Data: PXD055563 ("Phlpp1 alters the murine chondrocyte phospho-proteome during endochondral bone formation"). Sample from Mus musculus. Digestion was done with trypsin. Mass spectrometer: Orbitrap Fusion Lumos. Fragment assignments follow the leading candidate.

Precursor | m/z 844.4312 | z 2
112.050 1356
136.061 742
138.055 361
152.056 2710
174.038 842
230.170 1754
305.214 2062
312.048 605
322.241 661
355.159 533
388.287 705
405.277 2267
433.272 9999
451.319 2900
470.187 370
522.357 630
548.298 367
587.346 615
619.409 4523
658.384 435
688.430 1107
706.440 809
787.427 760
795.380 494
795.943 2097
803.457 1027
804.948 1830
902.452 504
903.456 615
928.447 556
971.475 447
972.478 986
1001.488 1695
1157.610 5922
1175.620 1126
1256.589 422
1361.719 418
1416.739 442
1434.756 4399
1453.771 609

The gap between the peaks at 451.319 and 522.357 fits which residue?
The step is 71.038; alanine (A) has residue mass 71.037 and matches it.

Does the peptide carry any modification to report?
Yep: a TMTpro tag on the N-terminus, phosphorylation on S7 and a TMTpro tag on K10.

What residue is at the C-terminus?
It is lysine (K).

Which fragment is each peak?
- 451.319: y1
- 522.357: y2
- 619.409: y3
- 433.272: b1
- 587.346: b3
- 658.384: b4
- 787.427: b5
- 902.452: b6
- 688.430: y4-H3PO4
- 803.457: y5-H3PO4
- 1157.610: y9-H3PO4
- 971.475: b7-H3PO4
- 405.277: a1
- 355.159: internal-PGAE
- 470.187: internal-PGAED
- 305.214: whole tag

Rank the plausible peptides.
[TMTpro]-QPGAEDS[Phospho]PAK[TMTpro], very high

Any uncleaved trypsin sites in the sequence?
None present.

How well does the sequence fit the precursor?
Compared with the calculated m/z (844.4310), the error amounts to +0.2 ppm.

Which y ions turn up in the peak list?
y1, y2 and y3.